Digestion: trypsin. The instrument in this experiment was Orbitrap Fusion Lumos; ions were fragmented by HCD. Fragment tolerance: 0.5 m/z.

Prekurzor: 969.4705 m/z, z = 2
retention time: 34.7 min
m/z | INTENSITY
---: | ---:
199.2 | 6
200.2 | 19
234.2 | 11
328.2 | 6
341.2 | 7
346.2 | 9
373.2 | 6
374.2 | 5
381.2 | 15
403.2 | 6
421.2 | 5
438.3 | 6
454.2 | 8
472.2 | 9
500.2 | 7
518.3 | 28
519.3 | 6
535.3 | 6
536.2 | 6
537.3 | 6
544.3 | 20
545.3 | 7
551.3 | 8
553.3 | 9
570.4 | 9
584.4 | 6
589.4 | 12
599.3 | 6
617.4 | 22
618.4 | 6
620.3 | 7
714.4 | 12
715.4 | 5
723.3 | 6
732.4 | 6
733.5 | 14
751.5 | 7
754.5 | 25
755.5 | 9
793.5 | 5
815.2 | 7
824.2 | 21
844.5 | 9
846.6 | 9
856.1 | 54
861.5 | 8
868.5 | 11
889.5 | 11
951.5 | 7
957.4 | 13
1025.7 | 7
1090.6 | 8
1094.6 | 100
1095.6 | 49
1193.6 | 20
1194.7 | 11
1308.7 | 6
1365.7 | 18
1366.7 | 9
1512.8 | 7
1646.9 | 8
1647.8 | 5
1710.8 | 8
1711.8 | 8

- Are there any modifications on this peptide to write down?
  The answer is yes: oxidation on M5.

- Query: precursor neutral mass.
  1936.926 Da, from (m/z − 1.00728) × 2.

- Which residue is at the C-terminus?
  Lysine, K.

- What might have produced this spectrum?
  NIPTM[+15.9949]GDVPENPIYFSK
Match confidence: very strong
Could also be: nothing close

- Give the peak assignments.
  1094.6 [y9], 856.1 [y15++], 1095.6 [y9 isotope], 754.5 [y6], 1193.6 [y10], 544.3 [y4], 200.2 [a2], 1365.7 [y12], 381.2 [y3], 1194.7 [y10 isotope], 234.2 [y2], 868.5 [y7], 1366.7 [y12 isotope], 755.5 [y6 isotope], 844.5 [b8], 1711.8 [y15 isotope], 1710.8 [y15], 1512.8 [y13], 1308.7 [y11]

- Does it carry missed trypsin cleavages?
  Zero.

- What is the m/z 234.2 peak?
  m/z 234.2 is assigned as y2, that is, the last 2 residues (SK), charge 1+.

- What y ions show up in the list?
  y2, y3, y4, y6, y7, y9, y10, y11, y12, y13 and y15.